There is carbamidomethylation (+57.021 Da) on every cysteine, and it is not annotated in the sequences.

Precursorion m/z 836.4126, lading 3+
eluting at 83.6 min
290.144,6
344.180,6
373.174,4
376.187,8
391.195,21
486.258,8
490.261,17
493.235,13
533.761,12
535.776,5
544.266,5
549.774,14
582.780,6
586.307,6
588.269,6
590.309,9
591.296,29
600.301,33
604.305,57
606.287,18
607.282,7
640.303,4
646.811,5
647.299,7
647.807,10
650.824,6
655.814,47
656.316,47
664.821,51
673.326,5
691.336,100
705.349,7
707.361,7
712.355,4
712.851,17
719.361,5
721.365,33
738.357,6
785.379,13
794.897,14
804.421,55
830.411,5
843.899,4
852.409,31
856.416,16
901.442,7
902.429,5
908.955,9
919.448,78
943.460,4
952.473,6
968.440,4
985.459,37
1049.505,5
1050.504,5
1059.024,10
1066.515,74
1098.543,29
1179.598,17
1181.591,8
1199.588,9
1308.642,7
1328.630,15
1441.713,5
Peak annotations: y2 290.144 | y3 391.195 | y4 490.261 | y5 604.305 | y6 691.336 | y7 804.421 | y8 919.448 | y9 1066.515 | y9 2+ 533.761 | y10 1179.598 | y10 2+ 590.309 | y11 1308.642 | y12 2+ 705.349 | b3 373.174 | b4 486.258 | b7 785.379 | b8 856.416 | b9 985.459 | b9 2+ 493.235 | b10 1098.543 | b10 2+ 549.774 | b11 1199.588 | b11 2+ 600.301 | b12 1328.630 | b12 2+ 664.821 | b13 1441.713 | b13 2+ 721.365 | b14 2+ 794.897 | b15 2+ 852.409 | b16 2+ 908.955 | b17 2+ 952.473 | b19 2+ 1059.024 | y6-H2O 673.326 | y8-H2O 901.442 | y8-NH3 902.429 | b9-NH3 968.440 | b11-H2O 1181.591 | b11-H2O 2+ 591.296 | b12-H2O 2+ 655.814 | b12-NH3 2+ 656.316 | b13-H2O 2+ 712.355 | b13-NH3 2+ 712.851 | b15-NH3 2+ 843.899 | b17-H2O 2+ 943.460 | b19-NH3 2+ 1050.504 | precursor-H2O 3+ 830.411 | EIT internal 344.180 | LFD internal 376.187
Putative peptide: KDELGNQAEITELFDLSNVTDR 99%
Mods: none | Theoretical neutral mass: 2506.2187 Da | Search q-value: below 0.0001 | Neutral mass: 2506.216 Da | Residues whose order the peaks leave open: K1-E3, G5-Q7, D21-R22

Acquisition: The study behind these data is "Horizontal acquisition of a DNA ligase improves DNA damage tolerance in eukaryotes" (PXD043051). Sample from Adineta vaga. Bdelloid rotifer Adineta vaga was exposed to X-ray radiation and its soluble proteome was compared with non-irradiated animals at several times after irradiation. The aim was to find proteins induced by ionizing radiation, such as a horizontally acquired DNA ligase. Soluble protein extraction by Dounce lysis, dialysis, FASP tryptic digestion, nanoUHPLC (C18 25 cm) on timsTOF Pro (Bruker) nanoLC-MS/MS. Conditions of this sample: material: whole animal soluble protein extract. Proteolysis: trypsin. Spectra from timsTOF Pro.